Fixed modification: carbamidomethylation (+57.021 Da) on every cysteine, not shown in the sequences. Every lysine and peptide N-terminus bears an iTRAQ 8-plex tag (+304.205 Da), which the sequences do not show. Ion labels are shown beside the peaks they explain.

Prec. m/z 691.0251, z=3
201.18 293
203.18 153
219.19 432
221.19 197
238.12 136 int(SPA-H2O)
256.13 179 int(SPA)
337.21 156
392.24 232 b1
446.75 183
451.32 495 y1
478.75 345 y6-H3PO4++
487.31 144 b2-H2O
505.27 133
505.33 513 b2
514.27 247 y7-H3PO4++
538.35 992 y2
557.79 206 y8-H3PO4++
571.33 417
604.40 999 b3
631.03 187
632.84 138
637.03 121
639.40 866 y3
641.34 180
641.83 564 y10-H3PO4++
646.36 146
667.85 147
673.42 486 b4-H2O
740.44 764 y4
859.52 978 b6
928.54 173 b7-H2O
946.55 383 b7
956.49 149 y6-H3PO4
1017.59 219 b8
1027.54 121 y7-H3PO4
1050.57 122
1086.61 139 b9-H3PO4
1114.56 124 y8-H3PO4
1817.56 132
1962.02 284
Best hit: SIVSPASAS(+79.97)M(+15.99)TTSK
Confidence: 0.98
Modifications: phosphorylation on S9 and oxidation on M10 | Monoisotopic mass: 2070.0529 Da | Error: +0.3 ppm | Share of listed intensity explained: 73% | Stretches of unproven order: S4-A6, S9-M10

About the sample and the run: Material from Phaeodactylum tricornutum was analysed. Instrument of acquisition: LTQ Orbitrap Velos.